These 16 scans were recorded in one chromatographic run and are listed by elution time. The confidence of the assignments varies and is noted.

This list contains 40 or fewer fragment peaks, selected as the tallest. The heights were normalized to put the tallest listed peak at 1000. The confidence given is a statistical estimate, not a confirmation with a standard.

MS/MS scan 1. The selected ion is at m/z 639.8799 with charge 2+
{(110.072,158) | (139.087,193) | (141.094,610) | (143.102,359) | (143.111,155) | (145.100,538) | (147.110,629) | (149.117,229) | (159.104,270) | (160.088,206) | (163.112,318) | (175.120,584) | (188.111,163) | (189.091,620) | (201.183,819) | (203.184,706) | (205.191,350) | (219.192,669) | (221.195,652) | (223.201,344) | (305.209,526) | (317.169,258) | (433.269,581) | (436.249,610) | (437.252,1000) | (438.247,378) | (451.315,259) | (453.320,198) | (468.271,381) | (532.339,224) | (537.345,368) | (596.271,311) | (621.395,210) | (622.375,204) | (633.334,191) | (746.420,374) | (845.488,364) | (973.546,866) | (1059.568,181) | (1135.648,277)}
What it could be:
  (+304.21)-QVIATQSAR isolated at M+1 [0.98]
Modified residues: an iTRAQ 8-plex tag on the N-terminus
Observed mass: 1277.745 Da (M+1 peak)
Peaks accounted for:
m/z 175.120: y1
m/z 317.169: y6++
m/z 433.269: b1
m/z 532.339: b2
m/z 633.334: y6
m/z 746.420: y7
m/z 845.488: y8

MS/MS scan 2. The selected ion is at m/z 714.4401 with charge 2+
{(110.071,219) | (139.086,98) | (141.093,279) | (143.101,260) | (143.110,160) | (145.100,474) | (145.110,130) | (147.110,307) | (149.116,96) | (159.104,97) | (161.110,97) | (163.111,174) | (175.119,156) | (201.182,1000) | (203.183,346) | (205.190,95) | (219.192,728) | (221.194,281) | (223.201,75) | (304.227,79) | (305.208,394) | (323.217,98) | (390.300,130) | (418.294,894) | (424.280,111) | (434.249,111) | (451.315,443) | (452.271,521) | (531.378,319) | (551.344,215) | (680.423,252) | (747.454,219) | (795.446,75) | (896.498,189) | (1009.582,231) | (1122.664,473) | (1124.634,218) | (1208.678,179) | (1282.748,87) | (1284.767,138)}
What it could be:
  (+304.21)-LITDTQK(+304.21) isolated at M+1 [0.99]
Modified residues: an iTRAQ 8-plex tag on the N-terminus and an iTRAQ 8-plex tag on K7
Observed mass: 1426.866 Da (M+1 peak)
Peaks accounted for:
m/z 390.300: a1
m/z 418.294: b1
m/z 451.315: y1
m/z 531.378: b2
m/z 680.423: y3
m/z 747.454: b4
m/z 795.446: y4
m/z 896.498: y5
m/z 1009.582: y6

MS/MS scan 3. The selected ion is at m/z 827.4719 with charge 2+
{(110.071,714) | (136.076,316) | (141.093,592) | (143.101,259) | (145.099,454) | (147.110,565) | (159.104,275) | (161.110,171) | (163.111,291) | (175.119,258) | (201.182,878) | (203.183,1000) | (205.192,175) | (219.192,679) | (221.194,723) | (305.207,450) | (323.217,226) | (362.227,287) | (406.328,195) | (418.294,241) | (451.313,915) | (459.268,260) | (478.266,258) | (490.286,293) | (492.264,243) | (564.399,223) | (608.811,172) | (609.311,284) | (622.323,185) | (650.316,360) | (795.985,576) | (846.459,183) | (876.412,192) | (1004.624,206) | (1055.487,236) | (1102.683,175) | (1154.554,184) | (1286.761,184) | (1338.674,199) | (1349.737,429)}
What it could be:
  (+304.21)-GQC(+57.02)PEITLK(+304.21) [0.99]
Modified residues: an iTRAQ 8-plex tag on the N-terminus, carbamidomethylation on C3 and an iTRAQ 8-plex tag on K9
Precursor mass error: -5.4 ppm
Protein: Lipocalin/cytosolic fatty-acid binding domain-containing protein (C7M84_008704, A0A3R7QN91)
Position in protein: 29-37
Species: Penaeus vannamei
Observed mass: 1652.929 Da
Cleavage: one end was not made by the enzyme
Peaks accounted for:
m/z 305.207: tag ion
m/z 362.227: b1
m/z 451.313: y1
m/z 490.286: b2
m/z 564.399: y2
m/z 622.323: a3
m/z 650.316: b3
m/z 876.412: b5
m/z 1004.624: y6

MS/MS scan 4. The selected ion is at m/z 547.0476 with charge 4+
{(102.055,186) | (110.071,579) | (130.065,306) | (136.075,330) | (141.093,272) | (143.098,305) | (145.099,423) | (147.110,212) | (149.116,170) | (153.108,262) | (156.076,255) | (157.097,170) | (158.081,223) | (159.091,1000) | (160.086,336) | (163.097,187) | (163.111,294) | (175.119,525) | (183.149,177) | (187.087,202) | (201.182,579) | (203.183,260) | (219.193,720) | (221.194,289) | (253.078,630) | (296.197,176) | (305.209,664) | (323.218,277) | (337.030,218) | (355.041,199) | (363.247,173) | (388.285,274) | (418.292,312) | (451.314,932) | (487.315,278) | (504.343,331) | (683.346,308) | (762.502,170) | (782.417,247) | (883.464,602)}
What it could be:
  (+304.21)-KAWEAANNITVEELHR [0.45]
  K(+304.21)AWEAANNITVEELHR [0.35]
Observed mass: 2184.161 Da
Peaks accounted for, assuming the first:
m/z 102.055: imm E
m/z 110.071: imm H
m/z 159.091: imm W
m/z 175.119: y1
m/z 487.315: b2-NH3
m/z 504.343: b2
m/z 683.346: y5
m/z 782.417: y6
m/z 883.464: y7

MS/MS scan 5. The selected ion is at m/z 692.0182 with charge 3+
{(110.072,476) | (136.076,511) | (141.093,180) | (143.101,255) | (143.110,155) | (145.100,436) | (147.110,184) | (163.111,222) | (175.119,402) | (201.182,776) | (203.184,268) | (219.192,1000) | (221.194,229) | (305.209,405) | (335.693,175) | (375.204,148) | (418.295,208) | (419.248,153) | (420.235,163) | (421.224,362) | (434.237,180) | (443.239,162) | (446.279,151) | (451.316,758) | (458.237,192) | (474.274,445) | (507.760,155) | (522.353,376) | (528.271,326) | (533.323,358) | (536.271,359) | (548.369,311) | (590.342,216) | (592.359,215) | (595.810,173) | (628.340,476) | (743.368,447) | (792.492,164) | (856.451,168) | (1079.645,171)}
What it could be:
  (+304.21)-IDHSQEGFIN(+0.98)GLPADR [0.99]
Modified residues: an iTRAQ 8-plex tag on the N-terminus and deamidation on N10
Precursor mass error: -5.1 ppm
Observed mass: 2073.033 Da
Peaks accounted for:
m/z 110.072: imm H
m/z 175.119: y1
m/z 335.693: b3++
m/z 418.295: b1
m/z 434.237: b5-H2O++
m/z 443.239: b5++
m/z 458.237: y4
m/z 507.760: b6++
m/z 533.323: b2
m/z 536.271: b7++
m/z 628.340: y6
m/z 743.368: y7
m/z 856.451: y8

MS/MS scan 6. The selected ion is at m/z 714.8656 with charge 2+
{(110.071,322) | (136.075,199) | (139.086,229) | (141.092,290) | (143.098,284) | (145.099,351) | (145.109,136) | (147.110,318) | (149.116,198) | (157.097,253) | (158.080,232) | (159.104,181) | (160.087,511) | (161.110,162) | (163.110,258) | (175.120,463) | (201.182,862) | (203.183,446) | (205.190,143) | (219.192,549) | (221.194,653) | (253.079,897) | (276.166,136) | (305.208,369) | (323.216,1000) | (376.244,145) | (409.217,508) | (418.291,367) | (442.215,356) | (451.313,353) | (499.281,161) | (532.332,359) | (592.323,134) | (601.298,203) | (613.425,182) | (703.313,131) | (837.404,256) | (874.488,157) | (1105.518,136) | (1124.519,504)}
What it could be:
  (+304.21)-TADELAN(+0.98)FSR [0.35]
Observed mass: 1427.717 Da
Peaks accounted for:
m/z 175.120: y1
m/z 409.217: y3
m/z 592.323: b3
m/z 837.404: y7

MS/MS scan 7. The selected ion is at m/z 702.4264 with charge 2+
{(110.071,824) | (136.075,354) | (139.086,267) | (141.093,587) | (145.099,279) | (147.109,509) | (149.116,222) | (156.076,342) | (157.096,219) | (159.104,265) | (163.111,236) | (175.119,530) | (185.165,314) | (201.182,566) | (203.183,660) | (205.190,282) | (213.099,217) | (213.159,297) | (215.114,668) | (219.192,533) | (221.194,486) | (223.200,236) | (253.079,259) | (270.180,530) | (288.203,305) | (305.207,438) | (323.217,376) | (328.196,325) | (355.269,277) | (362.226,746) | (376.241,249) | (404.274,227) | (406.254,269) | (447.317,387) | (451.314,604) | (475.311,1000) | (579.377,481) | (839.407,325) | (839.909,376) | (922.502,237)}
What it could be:
  VLGIVDEVGAK(+304.21) [0.99]
Modified residues: an iTRAQ 8-plex tag on K11
Precursor mass error: +3.1 ppm
Observed mass: 1402.838 Da
Peaks accounted for:
m/z 185.165: a2
m/z 213.159: b2
m/z 270.180: b3
m/z 451.314: y1
m/z 579.377: y3
m/z 922.502: y6

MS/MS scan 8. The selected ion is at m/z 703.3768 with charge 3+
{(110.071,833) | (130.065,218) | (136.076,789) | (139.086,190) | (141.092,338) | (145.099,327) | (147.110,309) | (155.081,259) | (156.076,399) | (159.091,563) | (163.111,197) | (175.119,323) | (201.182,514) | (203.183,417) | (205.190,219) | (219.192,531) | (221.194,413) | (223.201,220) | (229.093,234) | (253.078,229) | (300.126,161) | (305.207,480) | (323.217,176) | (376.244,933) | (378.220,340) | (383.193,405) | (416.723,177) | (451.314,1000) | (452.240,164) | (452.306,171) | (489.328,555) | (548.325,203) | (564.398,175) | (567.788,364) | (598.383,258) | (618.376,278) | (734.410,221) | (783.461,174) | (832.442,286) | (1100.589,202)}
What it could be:
  (+304.21)-ALEHYTDMYDIK(+304.21) isolated at M+1 [0.99]
Modified residues: an iTRAQ 8-plex tag on the N-terminus and an iTRAQ 8-plex tag on K12
Observed mass: 2107.109 Da (M+1 peak)
Peaks accounted for:
m/z 110.071: imm H
m/z 136.076: imm Y
m/z 376.244: b1
m/z 378.220: b4++
m/z 451.314: y1
m/z 489.328: b2
m/z 564.398: y2
m/z 567.788: b7++
m/z 618.376: b3

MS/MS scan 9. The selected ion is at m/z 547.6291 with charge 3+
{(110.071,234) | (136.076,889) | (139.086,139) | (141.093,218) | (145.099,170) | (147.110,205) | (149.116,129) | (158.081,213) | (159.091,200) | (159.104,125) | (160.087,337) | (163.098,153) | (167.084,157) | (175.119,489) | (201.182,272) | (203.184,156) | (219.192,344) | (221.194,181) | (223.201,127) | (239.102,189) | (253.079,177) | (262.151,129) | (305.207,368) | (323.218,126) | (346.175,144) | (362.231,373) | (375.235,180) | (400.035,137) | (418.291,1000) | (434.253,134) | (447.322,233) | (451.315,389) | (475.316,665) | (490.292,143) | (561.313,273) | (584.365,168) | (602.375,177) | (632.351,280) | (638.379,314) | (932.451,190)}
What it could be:
  (+304.21)-GLYAN(+0.98)GQAWLSR [0.90]
Modified residues: an iTRAQ 8-plex tag on the N-terminus and deamidation on N5
Precursor mass error: +1.8 ppm
Protein: Signal peptidase complex catalytic subunit SEC11 (C7M84_004526, A0A423UAZ2)
Position in protein: 124-135
Species: Penaeus vannamei
Observed mass: 1639.865 Da
Peaks accounted for:
m/z 136.076: imm Y
m/z 159.091: imm W
m/z 175.119: y1
m/z 262.151: y2
m/z 362.231: b1
m/z 375.235: y3
m/z 447.322: a2
m/z 475.316: b2
m/z 561.313: y4
m/z 632.351: y5
m/z 638.379: b3
m/z 932.451: y8

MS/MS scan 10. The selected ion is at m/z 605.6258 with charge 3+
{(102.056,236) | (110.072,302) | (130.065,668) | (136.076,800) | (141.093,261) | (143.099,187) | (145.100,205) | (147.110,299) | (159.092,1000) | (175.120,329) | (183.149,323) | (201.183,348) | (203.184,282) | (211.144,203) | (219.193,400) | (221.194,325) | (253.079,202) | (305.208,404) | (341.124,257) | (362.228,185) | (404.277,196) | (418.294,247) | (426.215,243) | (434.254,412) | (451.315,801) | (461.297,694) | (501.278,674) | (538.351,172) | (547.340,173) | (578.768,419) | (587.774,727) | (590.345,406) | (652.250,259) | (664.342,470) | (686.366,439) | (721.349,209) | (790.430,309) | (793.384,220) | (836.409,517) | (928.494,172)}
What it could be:
  (+304.21)-GLDMDWEYPTQR [0.99]
Modified residues: an iTRAQ 8-plex tag on the N-terminus
Precursor mass error: -3.1 ppm
Observed mass: 1813.856 Da
Cleavage: one end was not made by the enzyme
Peaks accounted for:
m/z 102.056: imm E
m/z 136.076: imm Y
m/z 159.092: imm W
m/z 175.120: y1
m/z 501.278: y4
m/z 590.345: b3
m/z 664.342: y5
m/z 793.384: y6
m/z 836.409: b5

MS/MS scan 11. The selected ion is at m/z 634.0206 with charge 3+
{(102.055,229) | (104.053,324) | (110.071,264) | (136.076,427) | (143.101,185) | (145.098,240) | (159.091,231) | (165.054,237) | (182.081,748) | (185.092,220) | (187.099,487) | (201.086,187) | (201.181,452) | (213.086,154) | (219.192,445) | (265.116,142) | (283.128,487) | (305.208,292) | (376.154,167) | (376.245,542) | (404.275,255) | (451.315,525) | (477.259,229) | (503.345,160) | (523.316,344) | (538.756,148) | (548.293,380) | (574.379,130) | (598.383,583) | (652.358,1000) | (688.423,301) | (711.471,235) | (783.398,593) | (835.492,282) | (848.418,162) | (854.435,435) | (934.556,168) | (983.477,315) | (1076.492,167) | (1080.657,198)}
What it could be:
  (+304.21)-GDAWNNNLLFK(+304.21) [0.99]
Modified residues: an iTRAQ 8-plex tag on the N-terminus and an iTRAQ 8-plex tag on K11
Precursor mass error: -3.4 ppm
Observed mass: 1899.040 Da
Cleavage: one end was not made by the enzyme
Peaks accounted for:
m/z 159.091: imm W
m/z 305.208: tag ion
m/z 451.315: y1
m/z 477.259: b2
m/z 548.293: b3
m/z 598.383: y2
m/z 711.471: y3
m/z 848.418: b5
m/z 1076.492: b7

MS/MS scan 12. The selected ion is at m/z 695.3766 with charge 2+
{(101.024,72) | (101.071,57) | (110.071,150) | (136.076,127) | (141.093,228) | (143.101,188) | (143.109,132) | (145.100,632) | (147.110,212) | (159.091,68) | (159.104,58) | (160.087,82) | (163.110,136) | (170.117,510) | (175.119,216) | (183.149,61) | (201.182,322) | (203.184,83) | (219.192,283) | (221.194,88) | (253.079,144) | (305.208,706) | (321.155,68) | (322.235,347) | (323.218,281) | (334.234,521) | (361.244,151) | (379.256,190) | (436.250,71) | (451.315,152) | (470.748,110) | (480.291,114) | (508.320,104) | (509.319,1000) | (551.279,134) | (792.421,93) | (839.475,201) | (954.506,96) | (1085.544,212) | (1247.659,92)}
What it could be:
  (+304.21)-MDLQLFYR [0.70]
Observed mass: 1388.739 Da
Peaks accounted for:
m/z 101.071: imm Q
m/z 136.076: imm Y
m/z 175.119: y1
m/z 321.155: y2-NH3
m/z 436.250: b1
m/z 551.279: b2
m/z 792.421: b4
m/z 839.475: y6
m/z 954.506: y7

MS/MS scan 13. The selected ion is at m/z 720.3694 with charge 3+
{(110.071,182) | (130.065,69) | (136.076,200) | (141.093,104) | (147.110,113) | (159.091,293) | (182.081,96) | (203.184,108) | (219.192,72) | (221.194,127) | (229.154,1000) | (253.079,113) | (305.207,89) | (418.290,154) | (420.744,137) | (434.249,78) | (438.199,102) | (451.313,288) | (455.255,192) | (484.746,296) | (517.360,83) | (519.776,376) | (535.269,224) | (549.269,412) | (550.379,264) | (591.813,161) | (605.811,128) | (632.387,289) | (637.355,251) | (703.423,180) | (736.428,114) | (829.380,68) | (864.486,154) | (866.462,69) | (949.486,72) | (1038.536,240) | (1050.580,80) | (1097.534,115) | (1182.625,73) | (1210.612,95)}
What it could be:
  (+304.21)-GFAGVQVSPPNEYVEVY [0.80]
Observed mass: 2158.086 Da
Peaks accounted for:
m/z 136.076: imm Y
m/z 182.081: y1
m/z 637.355: b4
m/z 736.428: b5
m/z 864.486: b6
m/z 1050.580: b8

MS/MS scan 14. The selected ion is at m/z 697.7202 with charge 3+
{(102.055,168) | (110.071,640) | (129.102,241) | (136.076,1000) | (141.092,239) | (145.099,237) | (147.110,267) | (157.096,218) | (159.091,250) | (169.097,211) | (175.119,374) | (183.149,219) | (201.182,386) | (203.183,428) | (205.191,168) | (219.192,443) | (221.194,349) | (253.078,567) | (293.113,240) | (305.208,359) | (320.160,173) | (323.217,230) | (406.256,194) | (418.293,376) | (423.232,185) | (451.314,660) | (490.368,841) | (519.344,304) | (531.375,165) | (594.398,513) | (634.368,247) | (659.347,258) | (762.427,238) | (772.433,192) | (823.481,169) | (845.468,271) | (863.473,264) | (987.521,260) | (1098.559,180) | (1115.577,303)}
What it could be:
  (+304.21)-TIN(+0.98)QTIQNTLNQLER [0.98]
Modified residues: an iTRAQ 8-plex tag on the N-terminus and deamidation on N3
Precursor mass error: +5.4 ppm
Protein: Uncharacterized protein (C7M84_018231, A0A423SHX4)
Position in protein: 205-219
Species: Penaeus vannamei
Observed mass: 2090.139 Da
Peaks accounted for:
m/z 102.055: imm E
m/z 175.119: y1
m/z 406.256: b1
m/z 519.344: b2
m/z 634.368: b3
m/z 659.347: y5
m/z 762.427: b4
m/z 772.433: y6
m/z 845.468: b5-H2O
m/z 863.473: b5
m/z 987.521: y8
m/z 1098.559: y9-NH3
m/z 1115.577: y9

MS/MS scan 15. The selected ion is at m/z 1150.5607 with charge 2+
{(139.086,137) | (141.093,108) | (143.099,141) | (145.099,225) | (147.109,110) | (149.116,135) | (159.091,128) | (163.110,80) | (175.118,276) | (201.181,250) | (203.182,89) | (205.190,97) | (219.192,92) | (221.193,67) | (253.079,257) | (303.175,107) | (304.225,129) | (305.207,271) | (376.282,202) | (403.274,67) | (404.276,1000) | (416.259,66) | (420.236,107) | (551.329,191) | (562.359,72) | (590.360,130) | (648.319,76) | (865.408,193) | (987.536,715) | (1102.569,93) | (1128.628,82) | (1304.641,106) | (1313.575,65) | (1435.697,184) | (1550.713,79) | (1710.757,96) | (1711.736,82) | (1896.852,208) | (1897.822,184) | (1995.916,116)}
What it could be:
  (+304.21)-VWC(+57.02)DMTTDGGGWTLIQR [0.75]
Observed mass: 2299.107 Da
Peaks accounted for:
m/z 159.091: imm W
m/z 175.118: y1
m/z 303.175: y2
m/z 376.282: a1
m/z 404.276: b1
m/z 416.259: y3
m/z 562.359: a2
m/z 590.360: b2
m/z 865.408: b4
m/z 987.536: y9
m/z 1102.569: y10
m/z 1304.641: y12
m/z 1313.575: b8
m/z 1435.697: y13
m/z 1550.713: y14
m/z 1710.757: y15
m/z 1896.852: y16

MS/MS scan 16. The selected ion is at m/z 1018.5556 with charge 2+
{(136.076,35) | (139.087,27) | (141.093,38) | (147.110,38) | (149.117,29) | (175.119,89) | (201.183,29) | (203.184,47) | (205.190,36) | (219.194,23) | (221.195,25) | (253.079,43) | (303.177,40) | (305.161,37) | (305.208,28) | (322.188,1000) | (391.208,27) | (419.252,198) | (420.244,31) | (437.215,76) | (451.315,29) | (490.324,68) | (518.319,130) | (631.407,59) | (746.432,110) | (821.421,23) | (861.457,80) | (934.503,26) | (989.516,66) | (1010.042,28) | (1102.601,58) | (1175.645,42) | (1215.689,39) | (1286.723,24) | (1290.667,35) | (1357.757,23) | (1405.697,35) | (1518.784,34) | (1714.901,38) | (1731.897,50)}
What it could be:
  (+304.21)-NVIDDQIIAALEN(+0.98)FR [0.99]
Modified residues: an iTRAQ 8-plex tag on the N-terminus and deamidation on N13
Precursor mass error: +3.6 ppm
Protein: Uncharacterized protein (C7M84_024389, A0A3R7MPE8)
Position in protein: 25-39
Species: Penaeus vannamei
Observed mass: 2035.097 Da
Peaks accounted for:
m/z 175.119: y1
m/z 305.161: y2-NH3
m/z 322.188: y2
m/z 419.252: b1
m/z 437.215: y3
m/z 490.324: a2
m/z 518.319: b2
m/z 631.407: b3
m/z 746.432: b4
m/z 821.421: y7
m/z 861.457: b5
m/z 934.503: y8
m/z 989.516: b6
m/z 1010.042: prec-NH3++
m/z 1102.601: b7
m/z 1175.645: y10
m/z 1215.689: b8
m/z 1286.723: b9
m/z 1290.667: y11
m/z 1357.757: b10
m/z 1405.697: y12
m/z 1518.784: y13
m/z 1714.901: b13

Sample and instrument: This one is from Penaeus vannamei. Experimental condition: material: hepatopancreas; treatment: white spot syndrome virus infection; time: 12 h post infection. Cleaved with trypsin. Mass spectrometer: Q Exactive HF.